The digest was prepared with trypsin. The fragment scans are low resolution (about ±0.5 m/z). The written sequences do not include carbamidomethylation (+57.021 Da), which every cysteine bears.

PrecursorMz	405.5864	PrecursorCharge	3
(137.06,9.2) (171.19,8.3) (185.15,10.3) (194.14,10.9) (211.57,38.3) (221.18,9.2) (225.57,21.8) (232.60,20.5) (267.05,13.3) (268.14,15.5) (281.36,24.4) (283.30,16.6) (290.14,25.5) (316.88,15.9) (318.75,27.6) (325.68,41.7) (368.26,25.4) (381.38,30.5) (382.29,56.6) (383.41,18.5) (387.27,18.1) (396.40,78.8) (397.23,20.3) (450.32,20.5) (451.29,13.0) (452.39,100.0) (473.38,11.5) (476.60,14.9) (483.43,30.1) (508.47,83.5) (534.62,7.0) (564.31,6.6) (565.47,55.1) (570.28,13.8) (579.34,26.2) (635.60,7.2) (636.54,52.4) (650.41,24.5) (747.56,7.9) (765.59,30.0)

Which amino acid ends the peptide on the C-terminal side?
K, that is, lysine.

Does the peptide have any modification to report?
Yes, it carries a heavy SILAC label on K2 and a heavy SILAC label on K12.

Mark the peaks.
268.14 y2 | 381.38 y3 | 452.39 y4 | 565.47 y5 | 283.30 y5++ | 636.54 y6 | 318.75 y6++ | 765.59 y7 | 194.14 b2 | 450.32 b5 | 579.34 b6 | 650.41 b7 | 325.68 b7++ | 382.29 b8++ | 747.56 y7-H2O | 281.36 b6-H2O++ | 316.88 b7-H2O++ | 290.14 b6++ or b3-H2O

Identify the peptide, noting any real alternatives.
GK[Label:13C(6)15N(2)]NAAEAIAILK[Label:13C(6)15N(2)] (confidence 99%)

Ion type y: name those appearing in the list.
y2, y3, y4, y5, y6 and y7.

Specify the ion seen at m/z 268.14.
That's y2 at m/z 268.14, in other words the last 2 residues (LK), charge 1+.

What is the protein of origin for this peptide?
Large ribosomal subunit protein uL22 (rplV, A6QJ87), residues 26 to 37.